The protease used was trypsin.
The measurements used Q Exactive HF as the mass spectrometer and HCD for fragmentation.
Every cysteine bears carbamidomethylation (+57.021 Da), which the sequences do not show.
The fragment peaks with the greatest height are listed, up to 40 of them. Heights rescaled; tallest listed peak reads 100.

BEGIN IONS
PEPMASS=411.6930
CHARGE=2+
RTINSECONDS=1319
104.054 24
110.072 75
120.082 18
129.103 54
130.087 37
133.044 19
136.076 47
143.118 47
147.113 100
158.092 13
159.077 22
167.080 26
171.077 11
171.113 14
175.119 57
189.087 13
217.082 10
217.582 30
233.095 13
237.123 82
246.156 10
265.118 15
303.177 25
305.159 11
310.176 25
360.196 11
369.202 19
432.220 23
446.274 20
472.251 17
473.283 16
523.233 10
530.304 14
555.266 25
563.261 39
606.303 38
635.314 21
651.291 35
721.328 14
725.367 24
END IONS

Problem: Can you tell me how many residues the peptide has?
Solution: Its length is 7 residues.

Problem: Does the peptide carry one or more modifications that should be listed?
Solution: No reportable modification.

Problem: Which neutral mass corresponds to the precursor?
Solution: 821.371 Da, i.e. (m/z − 1.00728) × 2.

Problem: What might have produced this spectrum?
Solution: TDCSLAR (confidence 99%)

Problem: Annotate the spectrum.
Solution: y1 = 175.12, y5 = 606.30, y4 = 446.27, imm C(cam) = 133.04, y6 = 721.33, a2 = 189.09, y1-NH3 = 158.09, b2 = 217.08, y2 = 246.16

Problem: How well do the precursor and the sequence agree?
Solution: Computed m/z 411.6924, giving +1.6 ppm error.

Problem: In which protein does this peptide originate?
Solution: SLIT-ROBO Rho GTPase-activating protein 2 (SRGAP2, O75044), residues 484 to 490.

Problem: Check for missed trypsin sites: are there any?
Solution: No missed cleavages.

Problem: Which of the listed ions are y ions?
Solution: y1, y2, y4, y5 and y6.